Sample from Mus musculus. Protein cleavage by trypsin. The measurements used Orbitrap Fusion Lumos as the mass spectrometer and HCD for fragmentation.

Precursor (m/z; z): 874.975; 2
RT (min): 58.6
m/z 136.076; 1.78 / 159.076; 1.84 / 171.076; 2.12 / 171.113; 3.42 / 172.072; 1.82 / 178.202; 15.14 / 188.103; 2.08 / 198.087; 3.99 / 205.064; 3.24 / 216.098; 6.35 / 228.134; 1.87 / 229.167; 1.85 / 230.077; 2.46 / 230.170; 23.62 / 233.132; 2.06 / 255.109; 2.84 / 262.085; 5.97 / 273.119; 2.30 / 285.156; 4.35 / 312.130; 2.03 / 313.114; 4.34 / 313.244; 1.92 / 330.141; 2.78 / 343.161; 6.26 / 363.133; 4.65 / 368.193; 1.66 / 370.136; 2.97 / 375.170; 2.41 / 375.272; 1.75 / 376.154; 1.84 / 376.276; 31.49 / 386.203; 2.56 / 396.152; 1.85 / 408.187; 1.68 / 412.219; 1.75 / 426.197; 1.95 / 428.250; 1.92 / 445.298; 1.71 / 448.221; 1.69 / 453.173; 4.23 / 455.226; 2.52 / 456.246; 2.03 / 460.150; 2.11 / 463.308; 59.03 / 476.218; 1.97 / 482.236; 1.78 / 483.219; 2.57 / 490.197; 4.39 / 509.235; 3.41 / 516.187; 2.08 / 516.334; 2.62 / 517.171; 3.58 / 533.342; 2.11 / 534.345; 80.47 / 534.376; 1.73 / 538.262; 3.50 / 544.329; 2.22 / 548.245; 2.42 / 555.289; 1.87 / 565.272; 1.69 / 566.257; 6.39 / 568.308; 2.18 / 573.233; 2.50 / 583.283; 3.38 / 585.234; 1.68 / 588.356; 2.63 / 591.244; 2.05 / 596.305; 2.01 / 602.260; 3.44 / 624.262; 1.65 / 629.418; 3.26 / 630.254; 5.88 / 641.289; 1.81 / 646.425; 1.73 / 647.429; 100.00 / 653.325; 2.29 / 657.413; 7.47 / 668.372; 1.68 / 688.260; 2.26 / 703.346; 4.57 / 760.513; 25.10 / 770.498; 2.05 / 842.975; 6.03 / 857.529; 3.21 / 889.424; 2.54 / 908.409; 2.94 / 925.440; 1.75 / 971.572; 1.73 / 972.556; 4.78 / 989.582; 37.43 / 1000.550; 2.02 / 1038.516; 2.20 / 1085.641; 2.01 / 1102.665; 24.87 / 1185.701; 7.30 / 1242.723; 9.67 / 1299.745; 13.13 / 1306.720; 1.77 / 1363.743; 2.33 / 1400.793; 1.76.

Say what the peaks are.
| m/z | ion |
|---|---|
| 159.08 | TG internal |
| 171.11 | b2 |
| 172.07 | GN internal |
| 188.10 | NT-28 internal |
| 198.09 | NT-18 internal |
| 205.06 | GM(ox) internal |
| 216.10 | NT internal |
| 228.13 | NI internal |
| 230.08 | DN internal |
| 230.17 | cleaved tag |
| 255.11 | GNT-18 internal |
| 262.09 | GGM(ox) internal |
| 273.12 | GNT internal |
| 285.16 | b3 |
| 330.14 | GNTG internal |
| 343.16 | LDN internal |
| 363.13 | TGGM(ox) internal |
| 368.19 | b4-18 |
| 375.17 | GGM(ox)L internal |
| 376.15 | M(ox)LD internal |
| 376.28 | y1 |
| 386.20 | b4 |
| 426.20 | b5-17 |
| 445.30 | y2-18 |
| 456.25 | LDNI internal |
| 463.31 | y2 |
| 482.24 | b6-18 |
| 483.22 | b6-17 |
| 490.20 | M(ox)LDN internal |
| 516.33 | y3-18 |
| 534.35 | y3 |
| 583.28 | b7-64 |
| 629.42 | y4-18 |
| 630.25 | b7-17 |
| 647.43 | y4 |
| 760.51 | y5 |
| 842.98 | p-64^2+ |
| 857.53 | y6-17 |
| 925.44 | b10-64 |
| 971.57 | y7-18 |
| 972.56 | y7-17 |
| 989.58 | y7 |
| 1038.52 | b11-64 |
| 1085.64 | y8-17 |
| 1102.67 | y8 |
| 1185.70 | y9-64 |
| 1242.72 | y10-64 |
| 1299.75 | y11-64 |
| 1306.72 | y10 |
| 1363.74 | y11 |
| 1400.79 | y12-64 |

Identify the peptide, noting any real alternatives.
IGNTGGM(ox)LDNILASK(tmt)
Assignment confidence: high, 99%